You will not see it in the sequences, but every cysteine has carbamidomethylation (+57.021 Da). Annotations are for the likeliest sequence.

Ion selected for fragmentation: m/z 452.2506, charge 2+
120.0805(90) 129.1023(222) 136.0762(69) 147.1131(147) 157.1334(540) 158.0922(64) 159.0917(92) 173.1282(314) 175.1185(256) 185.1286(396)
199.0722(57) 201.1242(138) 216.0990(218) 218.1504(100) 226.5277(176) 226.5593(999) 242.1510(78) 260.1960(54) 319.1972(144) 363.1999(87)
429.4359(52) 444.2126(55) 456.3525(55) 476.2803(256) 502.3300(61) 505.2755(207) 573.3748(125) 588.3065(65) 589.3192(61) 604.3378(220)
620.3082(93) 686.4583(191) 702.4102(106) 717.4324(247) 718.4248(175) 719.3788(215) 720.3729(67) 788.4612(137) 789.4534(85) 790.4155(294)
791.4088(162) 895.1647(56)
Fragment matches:
157.1334 → a2
185.1286 → b2
790.4155 → y7
129.1023 → y1-H2O
719.3788 → y6
505.2755 → y4
147.1131 → y1
319.1972 → y3
201.1242 → y2-NH3
218.1504 → y2
620.3082 → y5
159.0917 → imm W
Call: IAVDWTAK, probability 0.99
PTMs: none | Monoisotopic mass: 902.4862 Da | Precursor error: +0.5 ppm | Intensity explained: 36% | Backbone bonds with an ion: 7 of 7 | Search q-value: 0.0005 | Residues the ladder does not order: none

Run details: Species sampled: Fomitopsis pinicola. Enzyme used for proteolysis: trypsin. The measurements were made on Orbitrap Exploris 480.